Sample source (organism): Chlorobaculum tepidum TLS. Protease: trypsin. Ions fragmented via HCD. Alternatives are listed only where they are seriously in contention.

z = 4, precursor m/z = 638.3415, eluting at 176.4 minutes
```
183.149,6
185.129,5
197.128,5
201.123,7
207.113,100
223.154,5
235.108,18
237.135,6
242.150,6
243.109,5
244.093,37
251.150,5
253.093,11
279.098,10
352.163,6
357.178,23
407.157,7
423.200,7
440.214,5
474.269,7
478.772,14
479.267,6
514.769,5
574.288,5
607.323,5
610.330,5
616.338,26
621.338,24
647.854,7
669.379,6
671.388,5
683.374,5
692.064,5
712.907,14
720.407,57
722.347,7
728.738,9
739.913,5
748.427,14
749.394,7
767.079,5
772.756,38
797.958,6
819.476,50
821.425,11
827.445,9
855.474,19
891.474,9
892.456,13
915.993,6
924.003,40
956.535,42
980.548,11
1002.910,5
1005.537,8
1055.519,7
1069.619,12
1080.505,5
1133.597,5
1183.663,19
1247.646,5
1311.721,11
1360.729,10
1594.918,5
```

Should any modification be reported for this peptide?
Nope.

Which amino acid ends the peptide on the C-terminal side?
The residue is arginine (R).

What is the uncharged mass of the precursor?
Computed: 2549.337 Da. Method: (m/z − 1.00728) × 4.

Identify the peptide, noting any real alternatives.
AYDQLIHDVALQNLHVVFAIDR
Probability: 99%
Other possibilities: none

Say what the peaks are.
AL internal: 185.129
a2: 207.113
IH-CO internal: 223.154
b2: 235.108
HV internal: 237.135
QL internal: 242.150
QN internal: 243.109
DQ internal: 244.093
IH internal: 251.150
HD internal: 253.093
YD internal: 279.098
HDV internal: 352.163
DQL internal: 357.178
YDQ internal: 407.157
HDVA internal: 423.200
y4: 474.269
y8 2+: 478.772
LIHD internal: 479.267
y16 3+: 616.338
y5: 621.338
y11-NH3 2+: 647.854
y12 2+: 712.907
y6: 720.407
y13-NH3 2+: 739.913
y13 2+: 748.427
y20 3+: 772.756
y14 2+: 797.958
y7: 819.476
y15 2+: 855.474
y16 2+: 924.003
y8: 956.535
y17 2+: 980.548
b9: 1055.519
y9: 1069.619
y10: 1183.663
y11: 1311.721
y14: 1594.918

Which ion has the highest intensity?
It is a2 at m/z 207.113: the first 2 residues (AY), charge 1+, minus CO.

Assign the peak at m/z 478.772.
At m/z 478.772: y8 2+, corresponding to the last 8 residues (HVVFAIDR), charge 2+.

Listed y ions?
y4, y5, y6, y7, y8, y9, y10, y11, y12, y13, y14, y15, y16, y17 and y20.